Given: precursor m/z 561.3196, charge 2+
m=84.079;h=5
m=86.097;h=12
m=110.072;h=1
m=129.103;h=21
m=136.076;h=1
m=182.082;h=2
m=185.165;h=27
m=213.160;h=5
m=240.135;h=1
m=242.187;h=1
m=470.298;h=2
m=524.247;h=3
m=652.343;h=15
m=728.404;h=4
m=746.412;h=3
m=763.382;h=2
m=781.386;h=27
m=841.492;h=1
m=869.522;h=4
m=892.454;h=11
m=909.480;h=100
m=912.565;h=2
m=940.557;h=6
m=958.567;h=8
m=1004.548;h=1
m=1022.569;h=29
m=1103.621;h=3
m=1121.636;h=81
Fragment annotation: 909.480 -> y7+ | 1121.636 -> parent+ | 1022.569 -> y8+ | 781.386 -> y6+ | 185.165 -> a2+ | 652.343 -> y5+ | 86.097 -> immonium L/I | 892.454 -> y7-NH3+ | 940.557 -> b8+ | 213.160 -> b2+ | 869.522 -> b7+ | 524.247 -> y4+ | 470.298 -> b4+ | 912.565 -> a8+ | 763.382 -> y6-H2O+ | 182.082 -> y1+ | 242.187 -> internal IK | 136.076 -> immonium Y | 1004.548 -> y8-H2O+
Candidate: VIKEKRDAY, 0.99
Modified residues: none
Molecular formula: C50H84N14O15
Precursor error: +0.5 ppm
Share of listed intensity explained: 88%
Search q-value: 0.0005
Protein match: Glutathione reductase, mitochondrial (GSR, P00390)
Protein's organism: Homo sapiens
Measured neutral mass: 1120.625 Da

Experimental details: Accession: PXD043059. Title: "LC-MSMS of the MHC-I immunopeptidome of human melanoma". Sample organism: Homo sapiens. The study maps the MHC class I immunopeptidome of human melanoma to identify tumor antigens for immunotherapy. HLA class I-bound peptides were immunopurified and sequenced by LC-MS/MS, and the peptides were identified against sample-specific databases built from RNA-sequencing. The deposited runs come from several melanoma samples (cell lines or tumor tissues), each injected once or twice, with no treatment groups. Sample conditions: extract: MHC class I immunoprecipitated peptides. Protease digestion: not performed. MS/MS acquired on orbitrap.